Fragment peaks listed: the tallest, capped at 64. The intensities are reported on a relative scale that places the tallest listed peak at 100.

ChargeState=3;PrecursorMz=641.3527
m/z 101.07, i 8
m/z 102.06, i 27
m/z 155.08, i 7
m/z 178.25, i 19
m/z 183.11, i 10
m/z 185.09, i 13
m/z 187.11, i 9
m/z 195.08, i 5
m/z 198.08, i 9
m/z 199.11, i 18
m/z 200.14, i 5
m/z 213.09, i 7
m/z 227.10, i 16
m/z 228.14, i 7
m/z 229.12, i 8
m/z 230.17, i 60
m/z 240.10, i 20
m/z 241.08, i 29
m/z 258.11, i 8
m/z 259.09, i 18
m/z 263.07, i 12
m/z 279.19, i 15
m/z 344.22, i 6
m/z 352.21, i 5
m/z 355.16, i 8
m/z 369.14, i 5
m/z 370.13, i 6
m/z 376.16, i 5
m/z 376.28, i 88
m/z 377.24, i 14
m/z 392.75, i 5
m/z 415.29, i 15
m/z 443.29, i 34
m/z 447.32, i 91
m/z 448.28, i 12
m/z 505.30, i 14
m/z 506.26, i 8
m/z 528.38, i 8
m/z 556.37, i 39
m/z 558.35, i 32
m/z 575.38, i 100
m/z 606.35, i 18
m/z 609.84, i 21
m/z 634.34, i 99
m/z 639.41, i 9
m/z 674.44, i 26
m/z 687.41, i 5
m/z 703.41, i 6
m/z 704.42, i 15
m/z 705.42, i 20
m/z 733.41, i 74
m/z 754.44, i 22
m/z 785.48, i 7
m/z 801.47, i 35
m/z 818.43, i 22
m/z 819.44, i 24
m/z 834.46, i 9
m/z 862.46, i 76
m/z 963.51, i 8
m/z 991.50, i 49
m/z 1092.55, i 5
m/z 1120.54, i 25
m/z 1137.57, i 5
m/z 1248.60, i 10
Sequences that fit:
  (tmt)-FAGEVEEEQVQAK(tmt)	99%
Mods: a TMT 6/10/11-plex tag on the N-terminus and a TMT 6/10/11-plex tag on K13; Molecular formula: C79[13C]8H138N18[15N]2O28; Calculated mass: 1921.0199 Da; Precursor mass error: +8.5 ppm; Backbone bonds with an ion: 12 of 12; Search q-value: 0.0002; Protein's organism: Desulfitobacterium hafniense; Observed mass: 1921.036 Da; Stretches of unproven order: none
Fragment ions: [(575.38, "y3"), (634.34, "b4"), (447.32, "y2"), (376.28, "y1"), (862.46, "b6"), (733.41, "b5"), (230.17, "intact tag"), (991.50, "b7"), (558.35, "y3-NH3"), (241.08, "int(EE-H2O)"), (102.06, "immonium E"), (674.44, "y4"), (1120.54, "b8"), (240.10, "int(EQ-H2O)"), (705.42, "a5"), (259.09, "int(EE)"), (606.35, "a4"), (377.24, "b1"), (505.30, "b3"), (448.28, "b2"), (1248.60, "b9"), (834.46, "a6"), (963.51, "a7"), (258.11, "int(EQ)"), (229.12, "int(EV)"), (101.07, "immonium Q"), (785.48, "y5-NH3"), (228.14, "int(QV)"), (1092.55, "a8"), (200.14, "int(QV-CO)")]
Probably mixed in: (tmt)-GGVIM(ox)DVTTPEQAK(tmt) (3+, m/z 640.69): b2 344.22, b3 443.29, b4 556.37, b5 703.41, y4 704.42, y5 801.47, b6 818.43

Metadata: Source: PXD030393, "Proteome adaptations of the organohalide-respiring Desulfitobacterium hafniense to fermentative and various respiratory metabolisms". Species sampled: Desulfitobacterium hafniense DCB-2. Proteins were subjected to digestion with trypsin. Instrument: Orbitrap Fusion Lumos; fragmentation: HCD.